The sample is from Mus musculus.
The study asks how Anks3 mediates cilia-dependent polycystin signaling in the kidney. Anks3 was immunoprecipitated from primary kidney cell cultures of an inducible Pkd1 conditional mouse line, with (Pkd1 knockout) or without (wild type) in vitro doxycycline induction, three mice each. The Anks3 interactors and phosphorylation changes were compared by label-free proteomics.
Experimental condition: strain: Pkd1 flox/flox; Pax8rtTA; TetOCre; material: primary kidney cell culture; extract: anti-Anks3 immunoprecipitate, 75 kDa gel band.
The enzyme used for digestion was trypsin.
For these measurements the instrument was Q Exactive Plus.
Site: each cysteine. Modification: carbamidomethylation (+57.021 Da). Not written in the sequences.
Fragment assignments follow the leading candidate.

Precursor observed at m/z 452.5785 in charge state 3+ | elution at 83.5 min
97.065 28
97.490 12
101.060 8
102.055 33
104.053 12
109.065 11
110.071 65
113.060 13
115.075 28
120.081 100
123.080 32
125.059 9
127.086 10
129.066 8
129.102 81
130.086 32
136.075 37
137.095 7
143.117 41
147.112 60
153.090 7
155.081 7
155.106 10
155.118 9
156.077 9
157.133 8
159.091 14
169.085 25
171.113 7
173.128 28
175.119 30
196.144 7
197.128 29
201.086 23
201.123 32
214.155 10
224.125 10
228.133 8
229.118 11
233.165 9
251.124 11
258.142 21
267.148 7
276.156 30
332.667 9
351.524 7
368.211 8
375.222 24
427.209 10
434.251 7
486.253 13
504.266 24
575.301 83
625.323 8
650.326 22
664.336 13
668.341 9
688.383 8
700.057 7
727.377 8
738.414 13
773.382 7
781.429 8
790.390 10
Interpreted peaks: 102.055: imm(E), 120.081: imm(F), 129.102: y1-H2O, 130.086: y1-NH3, 147.112: y1, 258.142: y2-H2O, 276.156: y2, 375.222: y3, 486.253: y4-H2O, 504.266: y4, 575.301: y5, 650.326: b6-H2O, 668.341: b6, 688.383: y6, 781.429: b7
Best candidate: KFFTGSLAEVEK
Estimated confidence: 99%
Formula: C63H98N14O19 | Precursor error: +0.3 ppm | Matched intensity: 43% | Cleavages seen: 6 of 11 | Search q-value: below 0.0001 | Source protein: E3 ubiquitin-protein ligase TRIM32 (Trim32, Q8CH72) | Location: 205-216 | Organism: Mus musculus | Neutral mass: 1354.714 Da | Order not shown by the fragments: K1-S6